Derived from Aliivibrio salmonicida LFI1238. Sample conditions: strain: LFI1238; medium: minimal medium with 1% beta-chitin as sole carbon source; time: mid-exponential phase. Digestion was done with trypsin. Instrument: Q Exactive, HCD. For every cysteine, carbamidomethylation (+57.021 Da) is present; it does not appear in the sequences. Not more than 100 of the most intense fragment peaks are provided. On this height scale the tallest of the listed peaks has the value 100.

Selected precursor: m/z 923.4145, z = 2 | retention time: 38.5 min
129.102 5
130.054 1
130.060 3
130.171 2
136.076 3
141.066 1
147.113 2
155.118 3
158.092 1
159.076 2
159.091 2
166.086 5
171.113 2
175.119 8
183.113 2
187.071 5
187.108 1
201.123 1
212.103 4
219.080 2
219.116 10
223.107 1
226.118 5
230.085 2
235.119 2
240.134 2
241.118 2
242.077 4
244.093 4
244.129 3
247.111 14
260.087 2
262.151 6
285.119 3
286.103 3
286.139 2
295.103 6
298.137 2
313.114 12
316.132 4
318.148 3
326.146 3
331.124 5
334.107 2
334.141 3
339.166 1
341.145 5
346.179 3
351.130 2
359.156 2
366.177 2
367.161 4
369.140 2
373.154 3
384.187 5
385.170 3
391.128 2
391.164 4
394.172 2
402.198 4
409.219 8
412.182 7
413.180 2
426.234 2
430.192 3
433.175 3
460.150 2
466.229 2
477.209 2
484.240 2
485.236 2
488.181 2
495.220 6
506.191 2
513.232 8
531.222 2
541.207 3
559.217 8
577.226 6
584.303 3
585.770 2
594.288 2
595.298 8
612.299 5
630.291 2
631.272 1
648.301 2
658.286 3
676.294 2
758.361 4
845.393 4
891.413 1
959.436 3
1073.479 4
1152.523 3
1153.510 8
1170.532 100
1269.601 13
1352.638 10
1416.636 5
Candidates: {"ADGSVM(+15.99)VPNNSYWFSR": "confident, 99%"}
Molecular formula: C81H116N22O26S
Calculated mass: 1844.8152 Da
Intensity explained: 73%
Cleavages seen: 14 of 15
Measured neutral mass: 1844.814 Da
Order not shown by the fragments: A1-D2
Fragment assignments: y9 = 1170.53 | internal-VM(+15.99) = 247.11 | y10 = 1269.60 | b4-H2O = 313.11 | internal-VM(+15.99)-CO = 219.12 | y11-CH4SO = 1352.64 | b6-H2O = 559.22 | y1 = 175.12 | y4 = 595.30 | y9-NH3 = 1153.51 | b6-CH4SO = 513.23 | y3 = 409.22 | b5-H2O = 412.18 | y2 = 262.15 | b6 = 577.23 | b2 = 187.07 | b7-CH4SO = 612.30 | internal-GSV-H2O = 226.12 | b4 = 331.12 | y11 = 1416.64 | internal-SVM(+15.99)-H2O = 316.13 | y6 = 845.39 | y5 = 758.36 | b3 = 244.09 | internal-GSVM(+15.99) = 391.16 | internal-DGS-H2O = 242.08 | internal-PN = 212.10 | y8 = 1073.48 | a5 = 402.20 | immonium Y = 136.08 | b5 = 430.19 | b7-H2O = 658.29 | y7 = 959.44 | internal-VM(+15.99)V = 346.18 | internal-SVM(+15.99) = 334.14 | internal-PNN = 326.15 | y9-H2O = 1152.52 | internal-GSV = 244.13 | y9++ = 585.77 | immonium W = 159.09 | internal-PNNS = 413.18 | internal-DGS = 260.09 | a2 = 159.08 | a7 = 648.30 | b7 = 676.29 | internal-DGSV = 359.16 | y1-NH3 = 158.09 | p-CH4SO++ = 891.41 | internal-SV = 187.11